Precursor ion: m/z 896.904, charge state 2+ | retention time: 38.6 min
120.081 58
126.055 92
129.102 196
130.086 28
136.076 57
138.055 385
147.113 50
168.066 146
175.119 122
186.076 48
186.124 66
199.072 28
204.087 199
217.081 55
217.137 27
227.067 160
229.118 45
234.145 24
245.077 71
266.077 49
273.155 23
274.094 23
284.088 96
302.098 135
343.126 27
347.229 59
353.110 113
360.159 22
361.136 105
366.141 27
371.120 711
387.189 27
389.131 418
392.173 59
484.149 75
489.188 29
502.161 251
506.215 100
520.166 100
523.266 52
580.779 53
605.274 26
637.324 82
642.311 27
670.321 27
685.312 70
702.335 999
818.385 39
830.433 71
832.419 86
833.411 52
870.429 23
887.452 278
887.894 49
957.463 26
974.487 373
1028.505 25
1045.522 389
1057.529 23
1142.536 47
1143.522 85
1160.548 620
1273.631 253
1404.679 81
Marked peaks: y1 +R (175.119), y3 +GC(cam) (392.173), y4 +N (506.215), y6 +PV (702.335), y7 +K (830.433), y8 +G (887.452), y9 +S (974.487), y10 +A (1045.522), y10(2+) (523.266), y11 +D (1160.548), y11(2+) (580.779), y12 +I (1273.631), y12(2+) (637.324), y13 +M (1404.679), y16(2+) +SGS (818.385), b2 +(ac)-DS (245.077), b3 +G (302.098), b4 +S (389.131), b5 +M (520.166), y4-NH3 (489.188), y6-NH3 (685.312), y8-NH3 (870.429), y9-NH3 (957.463), y10-NH3 (1028.505), y11-H2O (1142.536), y11-NH3 (1143.522), b2-H2O (227.067), b3-H2O (284.088), b4-H2O (371.120), b5-H2O (502.161), a2 (217.081), a4 (361.136), prec-H2O(2+) (887.894), GK internal (186.124), ID internal (229.118), SGK internal (273.155), MID internal (360.159), IDAS internal (387.189)
Candidates, best first:
#1 (ac)-DSGSMIDASGKPVNGC(cam)R: 90%
PTMs: acetylation on the N-terminus and carbamidomethylation on C16; Formula: C70H117N23O28S2; Matched intensity: 76%

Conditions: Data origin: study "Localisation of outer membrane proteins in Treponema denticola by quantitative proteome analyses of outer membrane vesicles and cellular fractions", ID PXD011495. The biological source of the sample is Treponema denticola ATCC 35405. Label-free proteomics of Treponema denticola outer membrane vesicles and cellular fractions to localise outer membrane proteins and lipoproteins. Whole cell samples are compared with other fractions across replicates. Experimental condition: strain: ATCC 35405. Proteolysis: trypsin. Which instrument and fragmentation? Q Exactive and HCD.